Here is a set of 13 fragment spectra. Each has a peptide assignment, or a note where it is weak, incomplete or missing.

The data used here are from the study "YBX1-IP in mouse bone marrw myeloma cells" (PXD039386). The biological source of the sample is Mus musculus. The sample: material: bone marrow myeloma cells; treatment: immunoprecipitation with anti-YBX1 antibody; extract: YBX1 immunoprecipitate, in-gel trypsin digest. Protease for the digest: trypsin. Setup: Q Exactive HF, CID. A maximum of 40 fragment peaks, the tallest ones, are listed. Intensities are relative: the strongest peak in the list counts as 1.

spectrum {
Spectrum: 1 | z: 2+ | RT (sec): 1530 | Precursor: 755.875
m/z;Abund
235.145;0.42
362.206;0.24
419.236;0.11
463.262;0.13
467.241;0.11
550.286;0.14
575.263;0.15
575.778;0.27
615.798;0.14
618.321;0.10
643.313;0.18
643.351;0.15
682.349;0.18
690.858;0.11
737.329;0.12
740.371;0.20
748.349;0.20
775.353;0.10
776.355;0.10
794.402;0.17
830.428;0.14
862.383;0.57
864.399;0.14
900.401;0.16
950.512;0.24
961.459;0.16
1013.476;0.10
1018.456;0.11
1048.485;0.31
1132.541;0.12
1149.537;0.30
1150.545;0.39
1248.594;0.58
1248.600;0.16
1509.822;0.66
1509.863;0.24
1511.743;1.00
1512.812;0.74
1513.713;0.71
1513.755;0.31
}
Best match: YVVTSVSWW(diox)SHK
Probability: 0.45
Also possible: YVVTSVSW(diox)WSHK (0.45); anything else (0.10)
The doubt is over which residue is modified.
Organism: Mus musculus
Labelled peaks under the best match:
| m/z | ion |
|---|---|
| 862.383 | y6 |
| 235.145 | a2 |
| 1150.545 | y9 13C |
| 1048.485 | y8 |
| 1149.537 | y9 |
| 362.206 | b3 |
| 961.459 | y7 |
| 1248.600 | y10 |
| 575.263 | y9(2+) |
| 550.286 | b5 |
| 615.798 | y10-18(2+) |
| 463.262 | b4 |
| 775.353 | y5 |

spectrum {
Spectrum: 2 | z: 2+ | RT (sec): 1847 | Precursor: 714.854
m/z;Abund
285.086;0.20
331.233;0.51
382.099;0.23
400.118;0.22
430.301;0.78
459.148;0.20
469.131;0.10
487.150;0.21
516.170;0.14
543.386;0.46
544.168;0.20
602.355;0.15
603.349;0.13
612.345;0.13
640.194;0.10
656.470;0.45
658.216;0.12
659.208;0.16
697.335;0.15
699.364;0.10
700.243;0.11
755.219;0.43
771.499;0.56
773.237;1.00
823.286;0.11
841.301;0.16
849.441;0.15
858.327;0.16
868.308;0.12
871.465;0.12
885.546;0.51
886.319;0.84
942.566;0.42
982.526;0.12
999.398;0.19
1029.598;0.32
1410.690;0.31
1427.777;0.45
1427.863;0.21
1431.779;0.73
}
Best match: none found

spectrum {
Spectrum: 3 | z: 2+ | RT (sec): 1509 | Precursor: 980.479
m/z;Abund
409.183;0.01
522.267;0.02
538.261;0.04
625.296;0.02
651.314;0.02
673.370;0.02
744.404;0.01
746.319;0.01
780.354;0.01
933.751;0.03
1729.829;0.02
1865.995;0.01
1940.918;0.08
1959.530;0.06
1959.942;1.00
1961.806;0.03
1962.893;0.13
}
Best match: DVGHLEEGASGGLLSPSTPH
Probability: 0.90
PTMs: none
Explained intensity: 74%
Organism: Mus musculus
Labelled peaks:
| m/z | ion |
|---|---|
| 1959.942 | precursor |
| 538.261 | y5 |
| 522.267 | b5 |
| 651.314 | b6 |
| 625.296 | y6 |
| 780.354 | b7 |
| 409.183 | b4 |

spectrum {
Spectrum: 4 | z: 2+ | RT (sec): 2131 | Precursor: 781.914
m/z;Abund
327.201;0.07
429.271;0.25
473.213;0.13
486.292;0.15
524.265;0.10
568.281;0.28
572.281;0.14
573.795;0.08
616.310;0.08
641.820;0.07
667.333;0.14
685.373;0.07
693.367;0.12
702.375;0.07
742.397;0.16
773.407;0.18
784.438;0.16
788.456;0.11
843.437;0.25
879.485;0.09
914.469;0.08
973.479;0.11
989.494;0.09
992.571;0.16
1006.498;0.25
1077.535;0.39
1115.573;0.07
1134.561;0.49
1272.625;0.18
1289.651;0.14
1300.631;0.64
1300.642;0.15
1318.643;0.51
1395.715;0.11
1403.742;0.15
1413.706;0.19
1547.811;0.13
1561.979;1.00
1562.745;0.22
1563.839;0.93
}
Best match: YGASLLHTYAGPSLL
Probability: 0.99
PTMs: none
Explained intensity: 42%
Organism: Mus musculus
Labelled peaks:
| m/z | ion |
|---|---|
| 1300.631 | b13-18 |
| 1318.643 | b13 |
| 1134.561 | b11 |
| 1077.535 | b10 |
| 1006.498 | b9 |
| 429.271 | y4 |
| 843.437 | b8 |
| 1413.706 | b14-18 |
| 773.407 | precursor-17(2+) |
| 742.397 | b7 |
| 486.292 | y5 |
| 473.213 | internal HTYA |
| 616.310 | b12(2+) |

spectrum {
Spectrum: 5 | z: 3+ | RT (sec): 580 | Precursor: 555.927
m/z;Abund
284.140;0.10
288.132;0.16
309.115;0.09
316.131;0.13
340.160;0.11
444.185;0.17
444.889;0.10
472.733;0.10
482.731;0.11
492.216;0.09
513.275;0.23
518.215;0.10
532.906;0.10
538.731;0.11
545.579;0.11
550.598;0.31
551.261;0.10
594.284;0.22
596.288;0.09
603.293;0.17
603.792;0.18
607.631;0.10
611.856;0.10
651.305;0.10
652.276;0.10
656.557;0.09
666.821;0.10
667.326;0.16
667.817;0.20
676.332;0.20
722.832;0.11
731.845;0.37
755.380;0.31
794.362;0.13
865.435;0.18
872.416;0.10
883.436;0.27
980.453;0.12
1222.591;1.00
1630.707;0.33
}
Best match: WEQPQNQNQTQHK
Probability: 0.85
Also possible: anything else (0.15)
PTMs: none
Explained intensity: 54%
Labelled peaks:
| m/z | ion |
|---|---|
| 1222.591 | y10 |
| 731.845 | y12-17(2+) |
| 755.380 | y6 |
| 883.436 | y7 |
| 513.275 | y4 |
| 603.792 | y10-17(2+) 13C |
| 865.435 | y7-18 |
| 444.185 | b3 |
| 603.293 | y10-17(2+) |
| 288.132 | a2 |
| 667.326 | y11-17(2+) |
| 316.131 | b2 |
| 980.453 | y8-17 |
| 340.160 | internal PQN |
| 666.821 | y11-18(2+) |
| 652.276 | b5-17 |

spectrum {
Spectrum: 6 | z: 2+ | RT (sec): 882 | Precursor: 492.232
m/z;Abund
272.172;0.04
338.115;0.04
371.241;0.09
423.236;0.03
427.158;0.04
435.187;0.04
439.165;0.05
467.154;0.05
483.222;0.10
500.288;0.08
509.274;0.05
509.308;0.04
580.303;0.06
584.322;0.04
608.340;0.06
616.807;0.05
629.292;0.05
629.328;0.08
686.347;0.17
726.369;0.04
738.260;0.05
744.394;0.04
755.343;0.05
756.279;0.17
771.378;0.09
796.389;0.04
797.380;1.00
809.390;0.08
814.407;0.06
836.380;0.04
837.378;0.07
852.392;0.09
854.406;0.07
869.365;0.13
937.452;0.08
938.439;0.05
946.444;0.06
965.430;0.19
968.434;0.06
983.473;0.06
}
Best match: WQ(-nh3)GEEVPR
Probability: 0.30
Also possible: anything else (0.70)
Labelled peaks:
| m/z | ion |
|---|---|
| 797.380 | y7 |
| 686.347 | y6 |
| 371.241 | y3 |
| 500.288 | y4 |
| 629.328 | y5 |
| 467.154 | b4-17 |
| 338.115 | b3-17 |
| 272.172 | y2 |

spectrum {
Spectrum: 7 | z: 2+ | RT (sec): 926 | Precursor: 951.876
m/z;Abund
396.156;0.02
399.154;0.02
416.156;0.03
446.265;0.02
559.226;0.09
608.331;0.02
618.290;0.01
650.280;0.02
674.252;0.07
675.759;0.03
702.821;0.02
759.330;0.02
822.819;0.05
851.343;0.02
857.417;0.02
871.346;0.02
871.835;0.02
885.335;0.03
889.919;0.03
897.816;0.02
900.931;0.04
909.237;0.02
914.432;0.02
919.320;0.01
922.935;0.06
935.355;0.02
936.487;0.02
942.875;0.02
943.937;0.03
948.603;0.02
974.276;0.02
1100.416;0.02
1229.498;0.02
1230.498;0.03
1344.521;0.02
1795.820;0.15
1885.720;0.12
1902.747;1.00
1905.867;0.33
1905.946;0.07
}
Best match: SNH(cam)YDPEEDEEYYR
Probability: 0.20
Also possible: (cam)-SNHYDPEEDEEYYR (0.15); anything else (0.65)
The doubt is over which residue is modified.
Labelled peaks under the best match:
| m/z | ion |
|---|---|
| 1902.747 | precursor |
| 559.226 | b4 |
| 674.252 | b5 |
| 1229.498 | y9 |
| 1344.521 | y10 |
| 851.343 | y12(2+) |
| 942.875 | precursor-18(2+) |
| 759.330 | y5 |

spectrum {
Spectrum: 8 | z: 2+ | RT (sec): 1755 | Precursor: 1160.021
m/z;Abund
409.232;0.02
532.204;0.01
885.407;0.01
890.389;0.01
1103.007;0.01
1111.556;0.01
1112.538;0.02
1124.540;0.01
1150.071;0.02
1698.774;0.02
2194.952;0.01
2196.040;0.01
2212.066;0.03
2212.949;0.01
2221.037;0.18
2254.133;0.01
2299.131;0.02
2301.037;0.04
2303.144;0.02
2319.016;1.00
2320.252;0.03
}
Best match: DFASEAPTAPLSDAC(cam)PLS(ph)PHR
Probability: 0.45
Also possible: DFASEAPTAPLS(ph)DAC(cam)PLSPHR (0.10); anything else (0.45)
The doubt is over which residue is modified.
Labelled peaks under the best match:
| m/z | ion |
|---|---|
| 2319.016 | precursor |
| 1698.774 | y15 |
| 409.232 | y3 |
| 532.204 | b5-18 |
| 885.407 | y16(2+) |
| 890.389 | b9 |

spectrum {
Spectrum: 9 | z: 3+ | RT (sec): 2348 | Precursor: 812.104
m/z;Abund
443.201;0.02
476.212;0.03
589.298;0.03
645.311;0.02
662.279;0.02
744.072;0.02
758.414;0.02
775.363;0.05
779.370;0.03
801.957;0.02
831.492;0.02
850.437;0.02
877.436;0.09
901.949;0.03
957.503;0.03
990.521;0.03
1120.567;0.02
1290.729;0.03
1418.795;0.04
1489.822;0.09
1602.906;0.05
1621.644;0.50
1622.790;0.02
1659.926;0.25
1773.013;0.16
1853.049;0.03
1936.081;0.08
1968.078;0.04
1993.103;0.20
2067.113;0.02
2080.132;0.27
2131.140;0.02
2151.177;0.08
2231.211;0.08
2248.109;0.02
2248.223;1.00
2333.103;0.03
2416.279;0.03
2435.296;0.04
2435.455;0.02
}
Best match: GEPASGYLGLAQGLLEGAGRPPAPR
Probability: 0.90
PTMs: none
Explained intensity: 70%
Organism: Mus musculus
Labelled peaks:
| m/z | ion |
|---|---|
| 2248.223 | y23 |
| 2080.132 | y21 |
| 1659.926 | y17 |
| 1993.103 | y20 |
| 1773.013 | y18 |
| 1489.822 | y15 |
| 1936.081 | y19 |
| 2231.211 | y23-17 |
| 2151.177 | y22 |
| 1602.906 | y16 |
| 775.363 | b8 |
| 1418.795 | y14 |
| 1290.729 | y13 |
| 476.212 | internal PASGY |
| 990.521 | y10-17 |
| 589.298 | internal PASGYL |
| 801.957 | y16(2+) |
| 662.279 | b7 |

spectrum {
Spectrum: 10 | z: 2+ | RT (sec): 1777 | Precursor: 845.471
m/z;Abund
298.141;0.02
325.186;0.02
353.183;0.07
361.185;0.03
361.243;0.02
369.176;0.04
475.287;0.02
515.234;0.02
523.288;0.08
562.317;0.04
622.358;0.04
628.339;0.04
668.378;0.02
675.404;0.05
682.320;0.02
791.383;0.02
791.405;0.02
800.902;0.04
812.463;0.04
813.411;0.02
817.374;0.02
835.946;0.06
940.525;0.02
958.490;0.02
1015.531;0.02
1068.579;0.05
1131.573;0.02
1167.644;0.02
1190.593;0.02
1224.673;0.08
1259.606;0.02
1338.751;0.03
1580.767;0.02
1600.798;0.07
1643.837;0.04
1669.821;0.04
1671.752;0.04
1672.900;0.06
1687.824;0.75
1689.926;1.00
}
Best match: (pyro)-EQLLGVQQHLSNTLK
Probability: 0.70
Also possible: anything else (0.30)
Labelled peaks:
| m/z | ion |
|---|---|
| 1689.926 | precursor |
| 1224.673 | y11 |
| 523.288 | b5 |
| 353.183 | b3 |
| 1068.579 | y9 |
| 675.404 | y6 |
| 562.317 | y5 |
| 622.358 | b6 |
| 812.463 | y7 |
| 940.525 | y8 |
| 361.243 | y3 |
| 475.287 | y4 |
| 325.186 | a3 |
| 1015.531 | b9 |
| 1167.644 | y10 |

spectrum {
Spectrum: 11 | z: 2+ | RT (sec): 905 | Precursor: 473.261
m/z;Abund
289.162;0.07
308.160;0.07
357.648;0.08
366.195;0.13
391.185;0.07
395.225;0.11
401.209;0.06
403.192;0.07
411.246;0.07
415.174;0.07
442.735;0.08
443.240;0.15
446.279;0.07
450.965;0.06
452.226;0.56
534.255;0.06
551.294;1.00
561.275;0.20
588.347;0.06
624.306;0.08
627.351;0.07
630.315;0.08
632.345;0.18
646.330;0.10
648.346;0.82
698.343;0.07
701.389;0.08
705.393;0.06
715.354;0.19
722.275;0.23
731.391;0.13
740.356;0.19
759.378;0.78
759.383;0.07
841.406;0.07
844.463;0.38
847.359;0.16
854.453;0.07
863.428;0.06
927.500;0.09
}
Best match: TIT(-h2o)PVYNR
Probability: 0.90
PTMs: dehydration on T3
Explained intensity: 44%
Organism: Mus musculus
Labelled peaks:
| m/z | ion |
|---|---|
| 551.294 | y4 |
| 648.346 | y5 |
| 452.226 | y3 |
| 844.463 | y7 |
| 366.195 | y6(2+) |
| 395.225 | b4 |
| 289.162 | y2 |

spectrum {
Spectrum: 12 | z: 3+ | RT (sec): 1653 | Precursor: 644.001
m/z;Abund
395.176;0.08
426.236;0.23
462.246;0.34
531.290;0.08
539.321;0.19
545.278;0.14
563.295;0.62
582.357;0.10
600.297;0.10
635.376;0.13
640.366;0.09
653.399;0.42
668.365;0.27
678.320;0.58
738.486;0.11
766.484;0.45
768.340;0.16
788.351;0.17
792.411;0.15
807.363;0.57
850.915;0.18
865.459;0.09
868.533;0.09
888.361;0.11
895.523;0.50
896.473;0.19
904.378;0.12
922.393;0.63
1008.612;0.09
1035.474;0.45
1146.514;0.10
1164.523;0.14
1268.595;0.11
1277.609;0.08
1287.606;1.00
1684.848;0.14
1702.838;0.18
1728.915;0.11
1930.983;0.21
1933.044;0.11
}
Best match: KVPGVTAIELDEDTGT(-h2o)FR
Probability: 0.80
Also possible: KVPGVTAIELDEDT(-h2o)GTFR (0.05); anything else (0.15)
The doubt is over which residue is modified.
Organism: Mus musculus
Labelled peaks under the best match:
| m/z | ion |
|---|---|
| 922.393 | y8 |
| 563.295 | y5 |
| 678.320 | y6 |
| 807.363 | y7 |
| 895.523 | b9 |
| 766.484 | b8 |
| 1035.474 | y9 |
| 653.399 | b7 |
| 462.246 | y4 |
| 426.236 | internal PGVTA |
| 539.321 | internal PGVTAI |
| 1702.838 | y16 |
| 1164.523 | y10 |
| 545.278 | y5-18 |
| 904.378 | y8-18 |
| 738.486 | a8 |
| 1146.514 | y10-18 |
| 582.357 | b6 |
| 1008.612 | b10 |
| 1277.609 | y11 |
| 395.176 | y7-18(2+) |

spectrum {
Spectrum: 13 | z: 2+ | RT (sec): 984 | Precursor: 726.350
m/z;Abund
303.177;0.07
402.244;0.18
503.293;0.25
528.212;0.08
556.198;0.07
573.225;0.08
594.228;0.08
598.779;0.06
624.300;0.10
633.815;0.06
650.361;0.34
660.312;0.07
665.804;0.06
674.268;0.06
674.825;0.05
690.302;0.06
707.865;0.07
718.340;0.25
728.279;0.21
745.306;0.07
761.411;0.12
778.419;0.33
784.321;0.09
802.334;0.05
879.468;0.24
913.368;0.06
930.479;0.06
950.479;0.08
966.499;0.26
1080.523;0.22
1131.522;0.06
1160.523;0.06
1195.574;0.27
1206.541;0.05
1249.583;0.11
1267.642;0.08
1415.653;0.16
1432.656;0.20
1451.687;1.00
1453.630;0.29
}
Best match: (cam)-GAANDSTQFTVAGR
Probability: 0.70
Also possible: anything else (0.30)
Labelled peaks:
| m/z | ion |
|---|---|
| 1451.687 | precursor |
| 650.361 | y6 |
| 778.419 | y7 |
| 1195.574 | y11 |
| 966.499 | y9 |
| 503.293 | y5 |
| 879.468 | y8 |
| 402.244 | y4 |
| 1249.583 | y12-17 |
| 784.321 | b8-18 |
| 573.225 | b6 |
| 556.198 | b6-17 |
| 303.177 | y3 |
| 674.268 | b7 |
| 802.334 | b8 |